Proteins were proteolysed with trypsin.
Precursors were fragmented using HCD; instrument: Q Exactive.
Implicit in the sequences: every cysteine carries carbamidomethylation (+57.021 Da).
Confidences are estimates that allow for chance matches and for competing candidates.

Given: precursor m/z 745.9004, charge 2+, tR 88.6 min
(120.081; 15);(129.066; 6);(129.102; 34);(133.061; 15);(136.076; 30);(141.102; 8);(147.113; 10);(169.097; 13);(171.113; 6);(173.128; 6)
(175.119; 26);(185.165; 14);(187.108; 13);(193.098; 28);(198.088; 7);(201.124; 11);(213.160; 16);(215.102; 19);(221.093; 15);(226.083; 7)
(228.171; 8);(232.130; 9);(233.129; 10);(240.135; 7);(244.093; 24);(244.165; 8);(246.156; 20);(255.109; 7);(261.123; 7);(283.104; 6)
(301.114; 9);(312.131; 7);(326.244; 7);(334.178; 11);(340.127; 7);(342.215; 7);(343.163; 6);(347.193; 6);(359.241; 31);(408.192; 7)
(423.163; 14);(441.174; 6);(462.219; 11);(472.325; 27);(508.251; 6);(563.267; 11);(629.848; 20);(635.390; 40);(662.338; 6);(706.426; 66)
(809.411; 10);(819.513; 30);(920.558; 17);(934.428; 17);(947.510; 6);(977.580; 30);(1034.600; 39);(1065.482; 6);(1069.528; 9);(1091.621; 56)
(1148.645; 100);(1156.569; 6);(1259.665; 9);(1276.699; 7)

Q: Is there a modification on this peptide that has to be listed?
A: No reportable modification.

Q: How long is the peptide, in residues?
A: Residue count: 15.

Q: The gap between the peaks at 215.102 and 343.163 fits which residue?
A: Peak-to-peak difference 128.061; matches glutamine (Q), residue mass 128.059.

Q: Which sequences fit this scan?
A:
1) VDQGGGGTIAYILAR (0.99)

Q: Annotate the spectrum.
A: y1 +R at 175.119, y2 +A at 246.156, y3 +L at 359.241, y4 +I at 472.325, y5 +Y at 635.390, y6 +A at 706.426, y7 +I at 819.513, y8 +T at 920.558, y9 +G at 977.580, y10 +G at 1034.600, y11 +G at 1091.621, y12 +G at 1148.645, y13 +Q at 1276.699, b2 +VD at 215.102, b3 +Q at 343.163, y3-17 at 342.215, y13-18^2 at 629.848, a2 at 187.108, int. DQ at 244.093, int. DQG at 301.114, immonium Y at 136.076

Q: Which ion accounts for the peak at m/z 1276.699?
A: Peak m/z 1276.699 -> y13: the last 13 residues (QGGGGTIAYILAR), charge 1+.